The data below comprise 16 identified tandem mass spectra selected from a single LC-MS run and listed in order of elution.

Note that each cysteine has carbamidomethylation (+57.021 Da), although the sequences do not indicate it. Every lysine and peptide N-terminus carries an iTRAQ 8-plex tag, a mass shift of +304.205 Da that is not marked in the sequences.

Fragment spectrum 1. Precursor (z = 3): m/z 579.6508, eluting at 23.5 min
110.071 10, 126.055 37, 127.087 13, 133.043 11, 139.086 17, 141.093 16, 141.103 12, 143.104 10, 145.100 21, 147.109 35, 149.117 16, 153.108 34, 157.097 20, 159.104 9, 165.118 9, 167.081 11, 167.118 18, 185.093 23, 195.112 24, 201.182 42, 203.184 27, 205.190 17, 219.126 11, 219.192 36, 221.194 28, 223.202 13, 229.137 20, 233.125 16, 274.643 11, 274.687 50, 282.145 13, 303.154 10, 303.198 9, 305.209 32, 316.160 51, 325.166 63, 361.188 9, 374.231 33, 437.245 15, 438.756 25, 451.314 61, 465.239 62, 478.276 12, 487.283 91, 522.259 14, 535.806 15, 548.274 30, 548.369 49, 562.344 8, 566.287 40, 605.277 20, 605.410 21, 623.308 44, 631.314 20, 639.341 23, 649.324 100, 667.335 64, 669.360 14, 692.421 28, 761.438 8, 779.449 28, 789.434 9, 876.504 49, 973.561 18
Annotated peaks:
133.043 → imm(C(cam))
157.097 → int(PS-CO)
167.081 → int(PS-H2O)
167.118 → int(PP-CO)
185.093 → int(PS)
195.112 → int(PP)
274.687 → y2++
282.145 → int(PPS)
303.198 → y3++
305.209 → intact tag
437.245 → a1
438.756 → y6++
451.314 → y1
465.239 → b1
478.276 → y7-H2O++
487.283 → y7++
535.806 → y8++
548.274 → b2-H2O
548.369 → y2
566.287 → b2
639.341 → a3
649.324 → b3-H2O
667.335 → b3
692.421 → y4
761.438 → y5-H2O
779.449 → y5
876.504 → y6
973.561 → y7
Rank 1: CTTPPPSSGPK
Conf.: 99%
Other contenders: n/a
Theoretical neutral mass: 1735.9388 Da
Share of listed intensity explained: 55%
Cleavages seen: 10 of 10
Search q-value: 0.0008

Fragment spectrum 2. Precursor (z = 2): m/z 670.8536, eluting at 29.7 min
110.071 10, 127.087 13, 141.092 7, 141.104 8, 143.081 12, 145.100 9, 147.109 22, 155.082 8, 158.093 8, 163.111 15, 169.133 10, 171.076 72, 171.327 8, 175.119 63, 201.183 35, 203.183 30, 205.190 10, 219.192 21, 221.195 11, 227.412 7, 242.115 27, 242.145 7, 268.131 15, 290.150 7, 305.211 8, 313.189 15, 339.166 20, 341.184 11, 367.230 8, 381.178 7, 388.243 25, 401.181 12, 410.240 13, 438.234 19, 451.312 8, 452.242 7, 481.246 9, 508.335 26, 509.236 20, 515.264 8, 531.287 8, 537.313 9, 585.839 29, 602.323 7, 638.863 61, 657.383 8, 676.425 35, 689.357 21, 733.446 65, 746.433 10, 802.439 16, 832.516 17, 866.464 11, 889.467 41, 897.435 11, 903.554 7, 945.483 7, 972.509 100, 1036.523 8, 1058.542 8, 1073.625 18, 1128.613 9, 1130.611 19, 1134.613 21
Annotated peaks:
158.093 → y1-NH3
175.119 → y1
290.150 → y2
305.211 → intact tag
401.181 → y3-NH3
452.242 → b1
531.287 → y4
602.323 → y5
638.863 → prec-CH4SO++
689.357 → y6
746.433 → b5-CH4SO
802.439 → y7
889.467 → y8
Rank 1: M(ox)SLSAIQDR
Conf.: 90%
Other contenders: n/a
Theoretical neutral mass: 1339.7073 Da
Share of listed intensity explained: 22%
Cleavages seen: 7 of 8
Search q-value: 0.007

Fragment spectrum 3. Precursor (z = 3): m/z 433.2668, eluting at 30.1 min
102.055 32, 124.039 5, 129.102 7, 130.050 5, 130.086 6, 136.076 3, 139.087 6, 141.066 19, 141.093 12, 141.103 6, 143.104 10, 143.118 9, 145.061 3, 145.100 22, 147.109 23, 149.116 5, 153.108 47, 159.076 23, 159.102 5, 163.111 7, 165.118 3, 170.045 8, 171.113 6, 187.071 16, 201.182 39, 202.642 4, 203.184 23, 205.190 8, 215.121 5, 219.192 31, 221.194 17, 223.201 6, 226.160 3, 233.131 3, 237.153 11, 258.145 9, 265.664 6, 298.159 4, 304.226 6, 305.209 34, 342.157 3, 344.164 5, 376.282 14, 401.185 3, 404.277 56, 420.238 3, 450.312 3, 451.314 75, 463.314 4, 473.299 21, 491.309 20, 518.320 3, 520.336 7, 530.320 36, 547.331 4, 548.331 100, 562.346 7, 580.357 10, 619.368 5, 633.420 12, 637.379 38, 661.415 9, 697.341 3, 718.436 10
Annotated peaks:
102.055 → imm(E)
143.118 → int(GL-CO)
145.061 → int(SG)
159.076 → int(GE-CO)
171.113 → int(GL)
187.071 → int(GE)
226.160 → y1++
258.145 → int(SGL)
305.209 → intact tag
376.282 → a1
404.277 → b1
451.314 → y1
463.314 → a2
473.299 → b2-H2O
491.309 → b2
520.336 → a3
530.320 → b3-H2O
548.331 → b3
562.346 → y2-H2O
580.357 → y2
619.368 → y3-H2O
633.420 → a4
637.379 → y3
661.415 → b4
718.436 → b5
Rank 1: VSGLGEK
Conf.: 99%
Other contenders: n/a
Theoretical neutral mass: 1296.7863 Da
Share of listed intensity explained: 59%
Cleavages seen: 6 of 6
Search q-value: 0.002

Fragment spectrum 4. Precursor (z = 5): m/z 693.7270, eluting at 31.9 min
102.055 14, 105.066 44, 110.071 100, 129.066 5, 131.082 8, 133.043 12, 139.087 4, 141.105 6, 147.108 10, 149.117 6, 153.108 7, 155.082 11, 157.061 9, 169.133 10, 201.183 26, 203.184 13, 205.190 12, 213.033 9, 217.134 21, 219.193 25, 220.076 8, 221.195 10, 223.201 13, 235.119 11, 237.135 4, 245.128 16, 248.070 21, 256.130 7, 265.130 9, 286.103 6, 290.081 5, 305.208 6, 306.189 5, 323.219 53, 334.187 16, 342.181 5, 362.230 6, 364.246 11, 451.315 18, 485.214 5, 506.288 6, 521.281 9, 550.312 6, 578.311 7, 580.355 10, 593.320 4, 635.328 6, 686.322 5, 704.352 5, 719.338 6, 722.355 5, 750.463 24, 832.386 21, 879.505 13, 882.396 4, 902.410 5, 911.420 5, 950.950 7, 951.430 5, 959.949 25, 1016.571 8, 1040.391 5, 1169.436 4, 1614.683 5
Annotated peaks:
102.055 → imm(E)
110.071 → imm(H)
133.043 → imm(C(cam))
256.130 → int(PGT)
334.187 → int(PVH)
342.181 → int(PFP)
364.246 → a1
451.315 → y1
580.355 → y2
719.338 → y9++
750.463 → y4
832.386 → y11++
879.505 → y5
882.396 → b5
902.410 → y13-H2O++
911.420 → y13++
950.950 → y14-H2O++
959.949 → y14++
1016.571 → y6
Rank 1: SCESNSPFPVHPGTPECCTHEGLEK
Conf.: 90%
Other contenders: n/a
Theoretical neutral mass: 3463.6056 Da
Share of listed intensity explained: 39%
Cleavages seen: 10 of 24
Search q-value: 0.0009

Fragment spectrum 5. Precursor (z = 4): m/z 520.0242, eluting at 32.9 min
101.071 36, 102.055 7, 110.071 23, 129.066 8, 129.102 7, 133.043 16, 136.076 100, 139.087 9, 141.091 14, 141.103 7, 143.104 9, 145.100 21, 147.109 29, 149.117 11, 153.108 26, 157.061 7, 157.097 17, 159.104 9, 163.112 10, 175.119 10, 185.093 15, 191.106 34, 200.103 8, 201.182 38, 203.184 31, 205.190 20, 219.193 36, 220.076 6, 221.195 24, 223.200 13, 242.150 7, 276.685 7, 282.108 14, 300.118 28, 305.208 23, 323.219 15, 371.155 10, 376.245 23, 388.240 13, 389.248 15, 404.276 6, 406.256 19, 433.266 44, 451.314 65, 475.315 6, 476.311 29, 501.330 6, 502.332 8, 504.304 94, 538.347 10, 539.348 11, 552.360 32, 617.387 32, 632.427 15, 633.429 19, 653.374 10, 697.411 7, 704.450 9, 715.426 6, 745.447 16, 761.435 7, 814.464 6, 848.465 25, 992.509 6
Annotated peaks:
101.071 → imm(Q)
133.043 → imm(C(cam))
136.076 → imm(Y)
242.150 → int(GAL)
276.685 → y2++
282.108 → int(PSD-H2O)
300.118 → int(PSD)
305.208 → intact tag
371.155 → int(PSDA)
376.245 → b1
433.266 → b2
451.314 → y1
476.311 → a3
504.304 → b3
552.360 → y2
617.387 → b4
697.411 → y3-H2O
715.426 → y3
745.447 → b5
992.509 → b7
Rank 1: AGALQCSPSDAYTK
Conf.: 99%
Other contenders: n/a
Theoretical neutral mass: 2076.0771 Da
Share of listed intensity explained: 48%
Cleavages seen: 9 of 13
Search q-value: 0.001

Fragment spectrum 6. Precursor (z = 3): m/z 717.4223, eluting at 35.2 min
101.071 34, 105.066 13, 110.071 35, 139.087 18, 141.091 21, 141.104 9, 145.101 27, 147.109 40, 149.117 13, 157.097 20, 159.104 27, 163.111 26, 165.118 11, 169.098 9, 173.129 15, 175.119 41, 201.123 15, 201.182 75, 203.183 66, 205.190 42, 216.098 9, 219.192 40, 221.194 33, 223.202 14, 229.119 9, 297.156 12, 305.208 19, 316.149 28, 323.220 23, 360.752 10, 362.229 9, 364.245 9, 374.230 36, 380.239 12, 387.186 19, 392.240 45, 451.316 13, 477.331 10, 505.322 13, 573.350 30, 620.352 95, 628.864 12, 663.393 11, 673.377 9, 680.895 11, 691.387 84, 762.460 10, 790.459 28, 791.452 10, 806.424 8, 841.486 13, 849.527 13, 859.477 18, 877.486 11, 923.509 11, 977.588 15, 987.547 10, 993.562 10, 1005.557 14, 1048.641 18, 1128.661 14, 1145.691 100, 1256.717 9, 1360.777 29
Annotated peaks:
101.071 → imm(Q)
169.098 → int(PA)
175.119 → y1
201.123 → int(LD-CO)
216.098 → int(SQ)
229.119 → int(LD)
297.156 → int(QPA)
305.208 → intact tag
360.752 → y3++
364.245 → a1
392.240 → b1
477.331 → a2
505.322 → b2
573.350 → y7++
620.352 → b3
628.864 → y8-NH3++
663.393 → a4
673.377 → b4-H2O
680.895 → y9++
691.387 → b4
762.460 → a5
790.459 → b5
849.527 → y4
859.477 → b6-H2O
877.486 → b6
977.588 → y5
987.547 → b7-H2O
1005.557 → b7
1048.641 → y6
1128.661 → y7-NH3
1145.691 → y7
1256.717 → y8-NH3
1360.777 → y9
Rank 1: SLDAVSQPAQELKR
Conf.: 90%
Other contenders: n/a
Theoretical neutral mass: 2149.2316 Da
Share of listed intensity explained: 51%
Cleavages seen: 12 of 13
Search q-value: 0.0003

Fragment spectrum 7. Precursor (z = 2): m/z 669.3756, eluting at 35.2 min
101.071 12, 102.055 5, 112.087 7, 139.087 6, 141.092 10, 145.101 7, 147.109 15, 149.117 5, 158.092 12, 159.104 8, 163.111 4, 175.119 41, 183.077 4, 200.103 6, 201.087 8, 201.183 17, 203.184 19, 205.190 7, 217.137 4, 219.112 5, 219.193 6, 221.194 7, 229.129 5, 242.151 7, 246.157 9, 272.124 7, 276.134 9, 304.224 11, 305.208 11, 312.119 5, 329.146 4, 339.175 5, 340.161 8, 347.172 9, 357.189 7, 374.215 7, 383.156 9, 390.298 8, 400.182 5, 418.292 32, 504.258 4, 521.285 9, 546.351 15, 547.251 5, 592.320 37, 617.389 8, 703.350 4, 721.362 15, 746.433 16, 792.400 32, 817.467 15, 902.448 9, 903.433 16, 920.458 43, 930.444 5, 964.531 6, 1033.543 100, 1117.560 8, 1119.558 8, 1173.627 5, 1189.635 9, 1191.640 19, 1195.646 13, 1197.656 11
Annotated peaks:
101.071 → imm(Q)
102.055 → imm(E)
112.087 → imm(R-NH3)
158.092 → y1-NH3
175.119 → y1
183.077 → int(AE-H2O)
200.103 → int(QA)
201.087 → int(AE)
219.112 → int(AF)
229.129 → y2-NH3
246.157 → y2
272.124 → int(AEA)
276.134 → int(FQ)
329.146 → int(QAE)
347.172 → int(AFQ)
357.189 → y3-NH3
374.215 → y3
390.298 → a1
400.182 → int(QAEA)
418.292 → b1
504.258 → y4-NH3
521.285 → y4
546.351 → b2
592.320 → y5
617.389 → b3
703.350 → y6-H2O
721.362 → y6
746.433 → b4
792.400 → y7
817.467 → b5
902.448 → y8-H2O
903.433 → y8-NH3
920.458 → y8
964.531 → b6
Rank 1: LQAEAFQAR
Conf.: 99%
Other contenders: n/a
Theoretical neutral mass: 1336.7406 Da
Share of listed intensity explained: 55%
Cleavages seen: 8 of 8
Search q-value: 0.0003

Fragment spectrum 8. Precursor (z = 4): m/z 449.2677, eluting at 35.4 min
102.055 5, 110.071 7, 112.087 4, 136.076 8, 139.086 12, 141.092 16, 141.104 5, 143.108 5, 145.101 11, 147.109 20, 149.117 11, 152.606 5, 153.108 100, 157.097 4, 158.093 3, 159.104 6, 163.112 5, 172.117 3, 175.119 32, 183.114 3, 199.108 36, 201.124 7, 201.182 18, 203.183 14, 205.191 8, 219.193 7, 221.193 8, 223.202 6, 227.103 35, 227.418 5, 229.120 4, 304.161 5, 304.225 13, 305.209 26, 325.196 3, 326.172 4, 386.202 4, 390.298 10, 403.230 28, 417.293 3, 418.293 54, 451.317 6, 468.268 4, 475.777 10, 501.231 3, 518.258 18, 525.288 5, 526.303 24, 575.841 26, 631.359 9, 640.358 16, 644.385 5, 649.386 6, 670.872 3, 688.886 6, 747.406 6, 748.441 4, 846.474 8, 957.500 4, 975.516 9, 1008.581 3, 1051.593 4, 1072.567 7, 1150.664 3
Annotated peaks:
102.055 → imm(E)
112.087 → imm(R-NH3)
158.093 → y1-NH3
175.119 → y1
304.161 → y2
305.209 → intact tag
326.172 → int(PEV)
386.202 → y3-NH3
390.298 → a1
403.230 → y3
418.293 → b1
475.777 → y5++
501.231 → y4-NH3
518.258 → y4
526.303 → y6++
575.841 → y7++
631.359 → y8-H2O++
640.358 → y8++
644.385 → b3
688.886 → y9++
748.441 → int(VTKD)
1051.593 → y6
1150.664 → y7
Rank 1: LPEVTKDVER
Conf.: 99%
Other contenders: n/a
Theoretical neutral mass: 1793.0508 Da
Share of listed intensity explained: 40%
Cleavages seen: 9 of 9
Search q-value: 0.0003

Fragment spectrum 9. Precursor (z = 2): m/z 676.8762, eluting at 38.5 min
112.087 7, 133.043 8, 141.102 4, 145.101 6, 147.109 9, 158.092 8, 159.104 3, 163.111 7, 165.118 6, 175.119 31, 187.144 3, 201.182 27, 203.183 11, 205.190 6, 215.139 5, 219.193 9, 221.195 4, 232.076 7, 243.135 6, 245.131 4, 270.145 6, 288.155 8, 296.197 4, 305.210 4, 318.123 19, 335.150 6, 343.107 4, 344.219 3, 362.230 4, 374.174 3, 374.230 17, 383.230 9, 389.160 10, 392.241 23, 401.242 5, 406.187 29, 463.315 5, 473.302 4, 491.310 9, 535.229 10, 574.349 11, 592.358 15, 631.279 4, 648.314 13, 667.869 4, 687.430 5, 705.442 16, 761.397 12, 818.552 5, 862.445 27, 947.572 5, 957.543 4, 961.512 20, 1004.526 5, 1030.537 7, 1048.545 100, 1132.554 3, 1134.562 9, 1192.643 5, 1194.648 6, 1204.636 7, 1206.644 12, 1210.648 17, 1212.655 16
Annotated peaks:
112.087 → imm(R-NH3)
133.043 → imm(C(cam))
158.092 → y1-NH3
175.119 → y1
187.144 → int(TL-CO)
215.139 → int(TL)
232.076 → int(AC)
243.135 → int(LE)
305.210 → intact tag
318.123 → y2-NH3
335.150 → y2
389.160 → y3-NH3
392.241 → b1
406.187 → y3
463.315 → a2
473.302 → b2-H2O
491.310 → b2
535.229 → y4
574.349 → b3-H2O
592.358 → b3
648.314 → y5
667.869 → prec-H2O++
687.430 → b4-H2O
705.442 → b4
761.397 → y6
862.445 → y7
947.572 → b6
961.512 → y8
Rank 1: SVTLLEACR
Conf.: 99%
Other contenders: n/a
Theoretical neutral mass: 1351.7436 Da
Share of listed intensity explained: 47%
Cleavages seen: 8 of 8
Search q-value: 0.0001

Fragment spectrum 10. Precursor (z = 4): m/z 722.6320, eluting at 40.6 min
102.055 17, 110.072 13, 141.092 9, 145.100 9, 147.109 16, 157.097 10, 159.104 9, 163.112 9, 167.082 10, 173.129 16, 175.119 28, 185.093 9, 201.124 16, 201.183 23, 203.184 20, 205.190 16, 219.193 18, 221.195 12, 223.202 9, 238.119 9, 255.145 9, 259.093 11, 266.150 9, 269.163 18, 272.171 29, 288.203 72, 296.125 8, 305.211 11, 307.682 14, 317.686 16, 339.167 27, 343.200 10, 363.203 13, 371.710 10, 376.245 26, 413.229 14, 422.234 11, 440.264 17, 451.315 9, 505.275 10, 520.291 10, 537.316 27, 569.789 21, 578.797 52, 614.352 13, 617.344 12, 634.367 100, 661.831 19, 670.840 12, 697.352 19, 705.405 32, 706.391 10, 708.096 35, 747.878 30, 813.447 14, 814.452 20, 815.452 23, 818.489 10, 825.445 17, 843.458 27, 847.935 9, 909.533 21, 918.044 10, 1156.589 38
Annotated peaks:
102.055 → imm(E)
110.072 → imm(H)
157.097 → int(PS-CO)
167.082 → int(PS-H2O)
173.129 → int(TV-CO)
175.119 → y1
185.093 → int(PS)
201.124 → int(TV)
255.145 → y2-NH3
259.093 → int(EE)
266.150 → int(APP)
269.163 → y5++
272.171 → y2
305.211 → intact tag
307.682 → b3++
317.686 → y6++
343.200 → b4++
363.203 → int(APPP)
371.710 → b5++
413.229 → b6-H2O++
422.234 → b6++
440.264 → y4
505.275 → b8-H2O++
520.291 → y5-NH3
537.316 → y5
569.789 → b9-H2O++
578.797 → b9++
614.352 → b3
617.344 → y6-NH3
634.367 → y6
661.831 → b11-H2O++
670.840 → b11++
697.352 → b12-H2O++
705.405 → y7
747.878 → b13-H2O++
818.489 → y8
825.445 → b6-H2O
843.458 → b6
847.935 → b15-H2O++
1156.589 → b9
Rank 1: THAAGTPSEPSATVTVEELAPPPAPR
Conf.: 99%
Other contenders: n/a
Theoretical neutral mass: 2886.5030 Da
Share of listed intensity explained: 64%
Cleavages seen: 13 of 25
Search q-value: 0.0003

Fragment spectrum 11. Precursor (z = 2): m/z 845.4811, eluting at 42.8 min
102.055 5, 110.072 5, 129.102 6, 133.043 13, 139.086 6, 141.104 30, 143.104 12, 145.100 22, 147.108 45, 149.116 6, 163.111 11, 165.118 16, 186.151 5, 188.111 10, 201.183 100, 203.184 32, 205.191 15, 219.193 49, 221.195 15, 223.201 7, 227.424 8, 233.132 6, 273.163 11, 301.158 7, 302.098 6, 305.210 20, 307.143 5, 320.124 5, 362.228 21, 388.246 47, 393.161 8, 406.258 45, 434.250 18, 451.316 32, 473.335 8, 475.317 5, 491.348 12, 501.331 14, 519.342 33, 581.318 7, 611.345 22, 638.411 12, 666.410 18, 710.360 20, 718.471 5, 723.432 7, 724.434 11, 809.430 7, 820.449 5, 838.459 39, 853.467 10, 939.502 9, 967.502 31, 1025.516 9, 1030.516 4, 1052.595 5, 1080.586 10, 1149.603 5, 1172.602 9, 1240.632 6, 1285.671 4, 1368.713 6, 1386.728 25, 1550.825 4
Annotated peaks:
102.055 → imm(E)
305.210 → intact tag
406.258 → a1
434.250 → b1
451.316 → y1
581.318 → b2
710.360 → b3
718.471 → y4
809.430 → b4
Rank 1: EFEVYGPIK
Conf.: 90%
Other contenders: n/a
Theoretical neutral mass: 1688.9599 Da
Share of listed intensity explained: 16%
Cleavages seen: 6 of 8
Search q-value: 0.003

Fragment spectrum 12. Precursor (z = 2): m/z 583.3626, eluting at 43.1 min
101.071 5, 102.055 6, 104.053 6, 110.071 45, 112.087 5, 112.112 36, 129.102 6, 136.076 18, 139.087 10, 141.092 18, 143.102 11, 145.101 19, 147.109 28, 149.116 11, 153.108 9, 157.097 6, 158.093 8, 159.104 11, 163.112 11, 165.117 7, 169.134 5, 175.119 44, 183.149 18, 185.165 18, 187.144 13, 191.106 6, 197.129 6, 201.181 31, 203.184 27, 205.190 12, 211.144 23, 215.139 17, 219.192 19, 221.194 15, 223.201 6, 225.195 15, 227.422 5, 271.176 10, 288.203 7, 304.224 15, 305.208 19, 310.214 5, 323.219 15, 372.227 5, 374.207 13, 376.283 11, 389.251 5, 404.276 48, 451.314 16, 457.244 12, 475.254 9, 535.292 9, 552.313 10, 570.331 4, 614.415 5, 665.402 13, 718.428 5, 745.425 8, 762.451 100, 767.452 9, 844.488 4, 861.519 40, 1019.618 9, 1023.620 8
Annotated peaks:
112.087 → imm(R-NH3)
136.076 → imm(Y)
158.093 → y1-NH3
175.119 → y1
271.176 → y2-NH3
288.203 → y2
372.227 → y3-NH3
374.207 → int(PLY)
376.283 → a1
389.251 → y3
475.254 → int(PLYT)
535.292 → y4-NH3
552.313 → y4
614.415 → b3
665.402 → y5
745.425 → y6-NH3
762.451 → y6
Rank 1: VPLYTLR
Conf.: 99%
Other contenders: n/a
Theoretical neutral mass: 1164.7173 Da
Share of listed intensity explained: 29%
Cleavages seen: 6 of 6
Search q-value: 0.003

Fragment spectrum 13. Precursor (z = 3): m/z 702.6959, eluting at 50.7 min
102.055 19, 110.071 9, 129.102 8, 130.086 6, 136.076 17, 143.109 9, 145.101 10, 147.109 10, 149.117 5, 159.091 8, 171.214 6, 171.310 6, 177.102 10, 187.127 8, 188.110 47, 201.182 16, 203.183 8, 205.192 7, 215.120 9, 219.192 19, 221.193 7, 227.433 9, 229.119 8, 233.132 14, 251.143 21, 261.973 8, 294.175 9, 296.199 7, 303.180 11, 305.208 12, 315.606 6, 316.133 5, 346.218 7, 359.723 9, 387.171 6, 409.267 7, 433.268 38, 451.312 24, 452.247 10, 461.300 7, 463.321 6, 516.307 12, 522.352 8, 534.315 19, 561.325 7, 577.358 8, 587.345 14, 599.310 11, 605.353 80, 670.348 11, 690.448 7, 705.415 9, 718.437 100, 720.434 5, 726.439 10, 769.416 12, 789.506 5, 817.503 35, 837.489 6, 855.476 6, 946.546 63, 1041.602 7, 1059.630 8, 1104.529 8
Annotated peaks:
102.055 → imm(E)
136.076 → imm(Y)
305.208 → intact tag
451.312 → y1
452.247 → b1
522.352 → y2
599.310 → b2
670.348 → b3
705.415 → b4-CH4SO
726.439 → y4
769.416 → b4
837.489 → y5-H2O
855.476 → y5
1104.529 → b7
Rank 1: M(ox)FAVYDGFEGFAK
Conf.: 90%
Other contenders: n/a
Theoretical neutral mass: 2105.0753 Da
Share of listed intensity explained: 18%
Cleavages seen: 9 of 12
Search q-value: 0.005

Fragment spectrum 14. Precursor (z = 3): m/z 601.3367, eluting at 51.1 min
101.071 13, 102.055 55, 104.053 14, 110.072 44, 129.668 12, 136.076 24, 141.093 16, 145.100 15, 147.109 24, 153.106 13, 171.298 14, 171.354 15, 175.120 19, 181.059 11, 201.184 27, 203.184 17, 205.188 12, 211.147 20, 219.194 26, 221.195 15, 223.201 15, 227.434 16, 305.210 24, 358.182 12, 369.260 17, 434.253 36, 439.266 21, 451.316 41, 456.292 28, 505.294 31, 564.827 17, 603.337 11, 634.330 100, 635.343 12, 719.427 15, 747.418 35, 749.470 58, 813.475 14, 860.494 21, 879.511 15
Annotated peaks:
102.055 → imm(E)
104.053 → imm(M)
175.120 → y1
305.210 → intact tag
434.253 → b1
439.266 → y4-NH3
456.292 → y4
505.294 → b2
603.337 → y5
634.330 → b3
719.427 → a4
747.418 → b4
749.470 → y7-CH4SO
813.475 → y7
860.494 → b5
Rank 1: EAELLEPLM(ox)PAIR
Conf.: 99%
Other contenders: n/a
Theoretical neutral mass: 1800.9962 Da
Share of listed intensity explained: 51%
Cleavages seen: 9 of 12
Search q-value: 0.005

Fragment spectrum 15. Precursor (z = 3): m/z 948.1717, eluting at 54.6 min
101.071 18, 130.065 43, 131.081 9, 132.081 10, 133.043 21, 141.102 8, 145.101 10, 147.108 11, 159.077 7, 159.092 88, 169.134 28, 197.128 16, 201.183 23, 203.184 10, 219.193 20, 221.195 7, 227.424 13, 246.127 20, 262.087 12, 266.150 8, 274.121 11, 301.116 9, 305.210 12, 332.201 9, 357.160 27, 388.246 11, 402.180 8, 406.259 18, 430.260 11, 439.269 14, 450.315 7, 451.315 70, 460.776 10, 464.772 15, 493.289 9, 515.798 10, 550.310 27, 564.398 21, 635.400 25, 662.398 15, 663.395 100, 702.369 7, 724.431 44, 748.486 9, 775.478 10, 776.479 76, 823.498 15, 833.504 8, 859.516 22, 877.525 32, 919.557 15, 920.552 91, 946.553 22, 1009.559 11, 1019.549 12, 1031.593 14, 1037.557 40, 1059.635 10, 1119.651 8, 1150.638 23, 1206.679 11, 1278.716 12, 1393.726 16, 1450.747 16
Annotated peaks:
101.071 → imm(Q)
131.081 → int(SA-CO)
133.043 → imm(C(cam))
159.077 → int(SA)
159.092 → imm(W)
169.134 → int(PV-CO)
197.128 → int(PV)
246.127 → int(CL-CO)
262.087 → int(TC)
274.121 → int(CL)
301.116 → int(QDG)
305.210 → intact tag
357.160 → int(PVC)
402.180 → int(CLQ)
406.259 → b1
451.315 → y1
460.776 → y5++
493.289 → b2
550.310 → b3
564.398 → y2
635.400 → a4
663.395 → b4
724.431 → y3
748.486 → a5
776.479 → b5
823.498 → y4
859.516 → b6-H2O
877.525 → b6
920.552 → y5
1009.559 → a7
1019.549 → b7-H2O
1037.557 → b7
1119.651 → y7
1150.638 → b8
1206.679 → y8
1393.726 → b10
1450.747 → b11
Rank 1: TSGLITCLQDGWSAQPVCIK
Conf.: 99%
Other contenders: n/a
Theoretical neutral mass: 2841.4978 Da
Share of listed intensity explained: 74%
Cleavages seen: 17 of 19
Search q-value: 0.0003

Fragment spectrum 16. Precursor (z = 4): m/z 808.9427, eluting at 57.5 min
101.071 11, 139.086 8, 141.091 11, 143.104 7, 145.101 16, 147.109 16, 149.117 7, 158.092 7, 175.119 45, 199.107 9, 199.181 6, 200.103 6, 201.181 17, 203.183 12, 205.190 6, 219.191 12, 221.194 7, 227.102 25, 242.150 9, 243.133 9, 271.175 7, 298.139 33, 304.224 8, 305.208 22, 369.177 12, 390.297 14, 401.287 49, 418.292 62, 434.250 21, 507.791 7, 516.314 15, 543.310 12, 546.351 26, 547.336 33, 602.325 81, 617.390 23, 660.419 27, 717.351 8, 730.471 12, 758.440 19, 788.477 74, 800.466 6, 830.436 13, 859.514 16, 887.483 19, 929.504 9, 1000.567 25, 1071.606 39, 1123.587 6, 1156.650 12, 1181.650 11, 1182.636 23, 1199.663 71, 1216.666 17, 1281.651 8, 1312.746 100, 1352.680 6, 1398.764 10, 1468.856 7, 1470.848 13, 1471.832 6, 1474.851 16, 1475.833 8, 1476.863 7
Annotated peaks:
101.071 → imm(Q)
158.092 → y1-NH3
175.119 → y1
242.150 → int(AAV)
298.139 → int(PEA)
369.177 → int(PEAA)
434.250 → b1
547.336 → b2
602.325 → y6
660.419 → b3
717.351 → y7
788.477 → b4
830.436 → y8
929.504 → y9
1123.587 → y11
1156.650 → b8
1281.651 → y13
1352.680 → y14
Rank 1: ELLQPEAAVALLEAQAGTGHVIDPATSAR
Conf.: 90%
Other contenders: n/a
Theoretical neutral mass: 3231.7406 Da
Share of listed intensity explained: 33%
Cleavages seen: 13 of 28
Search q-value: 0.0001
Probably co-isolated: IQAIELEDLLR (2+, m/z 808.98): y3 401.287, y4 516.314, b2 546.351, b3 617.390, b4 730.471, y6 758.440, b5 859.514, y7 887.483, y8 1000.567, y9 1071.606, y10 1199.663, b8 1216.666

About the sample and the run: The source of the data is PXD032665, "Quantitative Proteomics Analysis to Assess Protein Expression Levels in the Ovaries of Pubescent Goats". The sample under study is from Capra hircus. The sample: strain: Anhui white goat; material: ovary; itraq mix: prepubertal and pubertal ovaries. Proteins were digested with trypsin. The experiment used Q Exactive HF as its mass spectrometer.